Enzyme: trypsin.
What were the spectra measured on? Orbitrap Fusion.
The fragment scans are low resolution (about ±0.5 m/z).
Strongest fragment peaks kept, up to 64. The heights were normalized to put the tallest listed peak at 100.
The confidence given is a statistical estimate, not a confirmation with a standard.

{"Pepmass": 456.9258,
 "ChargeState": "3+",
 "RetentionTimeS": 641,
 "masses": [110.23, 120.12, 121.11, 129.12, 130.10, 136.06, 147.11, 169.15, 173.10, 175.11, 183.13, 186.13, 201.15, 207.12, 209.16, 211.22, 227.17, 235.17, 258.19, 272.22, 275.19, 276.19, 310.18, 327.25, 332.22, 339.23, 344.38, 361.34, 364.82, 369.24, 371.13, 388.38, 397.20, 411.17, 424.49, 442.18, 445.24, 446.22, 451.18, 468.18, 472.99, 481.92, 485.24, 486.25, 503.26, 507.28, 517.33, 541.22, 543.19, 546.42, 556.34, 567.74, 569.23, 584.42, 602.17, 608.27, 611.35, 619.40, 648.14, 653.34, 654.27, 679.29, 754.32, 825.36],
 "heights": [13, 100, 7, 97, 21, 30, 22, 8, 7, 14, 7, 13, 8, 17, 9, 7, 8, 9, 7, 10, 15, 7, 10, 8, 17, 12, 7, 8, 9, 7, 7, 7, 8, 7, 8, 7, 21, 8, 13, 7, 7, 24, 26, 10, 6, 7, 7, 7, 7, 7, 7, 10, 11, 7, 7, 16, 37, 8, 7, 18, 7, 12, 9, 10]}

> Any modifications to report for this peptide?
No, none.

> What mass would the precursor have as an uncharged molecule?
A neutral mass of 1367.756 Da follows from (m/z − 1.00728) × 3.

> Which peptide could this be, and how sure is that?
1. FSTAHATPAPLKK (confidence 99%)

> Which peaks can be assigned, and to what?
- 147.11: y1
- 275.19: y2
- 388.38: y3
- 485.24: y4
- 556.34: y5
- 653.34: y6
- 327.25: y6^2
- 754.32: y7
- 825.36: y8
- 481.92: y9^2
- 517.33: y10^2
- 567.74: y11^2
- 611.35: y12^2
- 235.17: b2
- 129.12: y1-H2O
- 207.12: a2
- 451.18: prec-H2O^3
- 110.23: H immonium
- 120.12: F immonium
- 486.25: y4+i
- 654.27: y6+i

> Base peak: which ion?
Ion: F immonium. m/z: 120.12. Corresponds to the immonium ion of phenylalanine.

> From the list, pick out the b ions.
b2.

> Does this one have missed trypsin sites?
Yes: after K12 (1 in all).

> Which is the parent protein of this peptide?
FI03247p (CG13151-RA, C5WLU7, Drosophila melanogaster), residues 436 to 448 (shared; other genes: 2).